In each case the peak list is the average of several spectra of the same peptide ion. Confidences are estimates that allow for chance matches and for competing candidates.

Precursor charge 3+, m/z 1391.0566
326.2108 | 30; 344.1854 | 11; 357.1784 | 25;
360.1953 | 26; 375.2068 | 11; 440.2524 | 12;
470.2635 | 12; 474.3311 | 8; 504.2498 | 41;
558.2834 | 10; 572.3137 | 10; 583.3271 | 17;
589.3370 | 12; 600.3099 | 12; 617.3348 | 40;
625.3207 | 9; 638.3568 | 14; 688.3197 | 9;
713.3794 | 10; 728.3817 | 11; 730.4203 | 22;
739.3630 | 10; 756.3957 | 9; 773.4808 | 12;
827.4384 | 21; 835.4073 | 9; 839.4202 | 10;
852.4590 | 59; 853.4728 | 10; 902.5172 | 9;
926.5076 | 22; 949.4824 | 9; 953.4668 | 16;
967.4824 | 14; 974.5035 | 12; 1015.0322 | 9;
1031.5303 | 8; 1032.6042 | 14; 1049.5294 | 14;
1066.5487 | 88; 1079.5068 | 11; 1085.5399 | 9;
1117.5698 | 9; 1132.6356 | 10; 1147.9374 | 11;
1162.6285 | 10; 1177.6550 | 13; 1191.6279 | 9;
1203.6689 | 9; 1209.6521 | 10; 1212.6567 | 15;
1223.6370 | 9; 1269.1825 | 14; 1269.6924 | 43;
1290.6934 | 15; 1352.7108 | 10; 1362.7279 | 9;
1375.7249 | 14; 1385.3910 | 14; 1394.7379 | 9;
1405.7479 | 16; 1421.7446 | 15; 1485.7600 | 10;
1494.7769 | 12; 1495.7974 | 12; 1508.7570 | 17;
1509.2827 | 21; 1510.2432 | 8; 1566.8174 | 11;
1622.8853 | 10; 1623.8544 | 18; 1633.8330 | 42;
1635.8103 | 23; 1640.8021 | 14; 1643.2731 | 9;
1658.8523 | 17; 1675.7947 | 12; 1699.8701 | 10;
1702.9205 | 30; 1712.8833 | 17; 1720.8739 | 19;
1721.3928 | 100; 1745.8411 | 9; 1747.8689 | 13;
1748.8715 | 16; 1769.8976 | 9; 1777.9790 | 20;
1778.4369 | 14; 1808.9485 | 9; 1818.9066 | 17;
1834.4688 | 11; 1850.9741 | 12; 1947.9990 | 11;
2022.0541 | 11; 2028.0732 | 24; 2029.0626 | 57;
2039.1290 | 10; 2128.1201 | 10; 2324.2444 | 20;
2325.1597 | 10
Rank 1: FINELLPVIDSLDRALEVADKAN(deam)PDMSAMVEGIELTLK (very likely, 90%)
Modifications: deamidation on N23; Chemical formula: C184H304N44O61S2; Monoisotopic mass: 4170.1480 Da; Intensity explained: 36%; Source protein: Protein GrpE (grpE, P09372); Residues: 91-128; Protein's organism: Escherichia coli
Peak assignments: 1721.39: y32 2+ | 1269.69: b23 2+ | 1633.83: y15 | 504.25: b4 | 617.33: b5 | 357.18: int(INE) | 730.42: b6 | 1509.28: y28 2+ | 1777.98: y33 2+ | 1712.88: y32-NH3 2+ | 1748.87: y16 | 1290.69: y12 | 1421.74: y13 | 1375.72: b25 2+ | 1385.39: precursor-NH3 3+ | 470.26: int(INEL) | 773.48: y7 | 974.50: y18 2+ | 589.34: a5 | 600.31: b5-NH3 | 344.19: int(ELT) | 1834.47: y34 2+ | 375.21: b3 | 1566.82: y29 2+ | 1948.00: y18 | 1699.87: b31 2+ | 1132.64: y10 | 713.38: b6-NH3 | 902.52: y8 | 1203.67: y11 | 474.33: y4

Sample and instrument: The analysed material came from Escherichia coli. Method used for fragmentation: HCD.